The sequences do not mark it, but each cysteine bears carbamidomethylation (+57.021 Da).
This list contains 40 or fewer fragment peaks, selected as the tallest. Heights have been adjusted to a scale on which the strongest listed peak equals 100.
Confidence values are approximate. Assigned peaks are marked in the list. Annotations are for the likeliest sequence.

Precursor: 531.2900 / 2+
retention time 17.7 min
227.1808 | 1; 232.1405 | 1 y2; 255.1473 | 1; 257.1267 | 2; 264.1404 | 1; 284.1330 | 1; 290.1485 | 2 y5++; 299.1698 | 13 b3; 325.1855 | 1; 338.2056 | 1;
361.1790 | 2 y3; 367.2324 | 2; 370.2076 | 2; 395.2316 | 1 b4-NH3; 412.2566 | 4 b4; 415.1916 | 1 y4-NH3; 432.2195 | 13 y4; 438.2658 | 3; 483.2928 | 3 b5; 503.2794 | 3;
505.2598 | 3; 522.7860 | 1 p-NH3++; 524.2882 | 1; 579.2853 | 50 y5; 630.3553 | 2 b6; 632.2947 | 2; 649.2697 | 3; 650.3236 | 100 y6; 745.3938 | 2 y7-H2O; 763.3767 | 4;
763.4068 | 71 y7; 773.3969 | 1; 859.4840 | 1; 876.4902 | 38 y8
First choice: GQLLAFAEGR, probability 99%
PTMs: none
Mass error: -1.0 ppm
Share of listed intensity explained: 90%
Backbone bonds with an ion: 7 of 9
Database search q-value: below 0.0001
Species: Akkermansia muciniphila
Residues the ladder does not order: G1-Q2, G9-R10

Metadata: Derived from Akkermansia muciniphila ATCC BAA-835. Conditions of this sample: strain: ATCC BAA-835; treatment: monoculture; medium: BHI base medium; material: cell pellet; time: 24 h. The peptides come from proteins digested with trypsin. For these measurements the instrument was timsTOF Pro.